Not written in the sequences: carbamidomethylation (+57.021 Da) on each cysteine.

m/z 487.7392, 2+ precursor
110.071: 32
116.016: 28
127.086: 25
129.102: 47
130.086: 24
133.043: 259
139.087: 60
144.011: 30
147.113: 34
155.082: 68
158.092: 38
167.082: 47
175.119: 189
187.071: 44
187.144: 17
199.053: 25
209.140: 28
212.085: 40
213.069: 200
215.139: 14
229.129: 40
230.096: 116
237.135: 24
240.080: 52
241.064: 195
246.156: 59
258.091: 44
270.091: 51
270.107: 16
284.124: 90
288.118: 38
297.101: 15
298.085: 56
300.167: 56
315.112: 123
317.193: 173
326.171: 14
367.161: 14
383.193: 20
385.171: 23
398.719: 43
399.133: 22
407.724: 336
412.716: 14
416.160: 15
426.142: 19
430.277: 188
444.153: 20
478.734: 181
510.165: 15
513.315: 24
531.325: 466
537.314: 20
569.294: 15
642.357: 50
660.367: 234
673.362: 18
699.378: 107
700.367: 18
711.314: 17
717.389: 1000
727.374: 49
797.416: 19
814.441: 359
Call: CPGETLAAR (99%)
Mods: only the fixed ones
Organism: Homo sapiens
Observed mass: 973.464 Da
Identified fragments:
175.119 → y1 +R
246.156 → y2 +A
317.193 → y3 +A
430.277 → y4 +L
531.325 → y5 +T
660.367 → y6 +E
717.389 → y7 +G
814.441 → y8 +P
407.724 → y8++
258.091 → b2 +CP
315.112 → b3 +G
444.153 → b4 +E
158.092 → y1-NH3
229.129 → y2-NH3
300.167 → y3-NH3
513.315 → y5-H2O
642.357 → y6-H2O
699.378 → y7-H2O
700.367 → y7-NH3
797.416 → y8-NH3
398.719 → y8-H2O++
240.080 → b2-H2O
297.101 → b3-H2O
426.142 → b4-H2O
711.314 → b7-H2O
133.043 → a1
230.096 → a2
416.160 → a4
478.734 → p-H2O++
127.086 → internal-PG-CO
155.082 → internal-PG
187.071 → internal-GE
187.144 → internal-TL-CO
215.139 → internal-TL
270.107 → internal-GET-H2O
284.124 → internal-PGE
288.118 → internal-GET
385.171 → internal-PGET
569.294 → internal-PGETLA

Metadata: Organism(s): Homo sapiens. Recorded for this sample: clinical group: histologically normal; time: adult; material: testis; extract: basic reversed-phase peptide fractionation; method: basic reversed-phase fractionation, LTQ Orbitrap Elite; fraction: 16. The proteins were cleaved with trypsin. Method used for fragmentation: HCD.